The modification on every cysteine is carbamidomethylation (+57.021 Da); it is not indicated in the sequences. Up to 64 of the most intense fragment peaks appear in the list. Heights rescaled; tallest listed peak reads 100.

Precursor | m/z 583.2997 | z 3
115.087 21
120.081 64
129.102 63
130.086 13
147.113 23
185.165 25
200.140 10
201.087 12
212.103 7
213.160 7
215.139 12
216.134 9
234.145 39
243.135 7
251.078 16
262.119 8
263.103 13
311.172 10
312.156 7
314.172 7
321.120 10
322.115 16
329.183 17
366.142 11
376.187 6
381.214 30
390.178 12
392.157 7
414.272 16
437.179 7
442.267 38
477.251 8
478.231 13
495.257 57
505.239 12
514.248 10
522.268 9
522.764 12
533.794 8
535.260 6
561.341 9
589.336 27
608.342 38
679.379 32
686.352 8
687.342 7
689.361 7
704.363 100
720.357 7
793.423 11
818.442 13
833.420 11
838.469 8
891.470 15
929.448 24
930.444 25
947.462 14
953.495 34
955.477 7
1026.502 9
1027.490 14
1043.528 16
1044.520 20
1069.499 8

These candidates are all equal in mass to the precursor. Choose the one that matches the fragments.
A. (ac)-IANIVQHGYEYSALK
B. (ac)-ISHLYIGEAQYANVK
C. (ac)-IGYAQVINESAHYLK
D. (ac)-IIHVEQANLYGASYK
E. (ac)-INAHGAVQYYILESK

E: (ac)-INAHGAVQYYILESK. Ion types: b and y; matched: 4 for A, 7 for B, 2 for C, 3 for D and 9 for E.

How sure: strong
What each peak is:
147.113  y1
234.145  y2
589.336  y5
1043.528  y8
522.268  y8^2
704.363  y12^2
478.231  b4
535.260  b5
833.420  b8
129.102  y1-18
130.086  y1-17
216.134  y2-18
1026.502  y8-17
687.342  b7-18
522.764  y8^2 13C
1044.520  y8 13C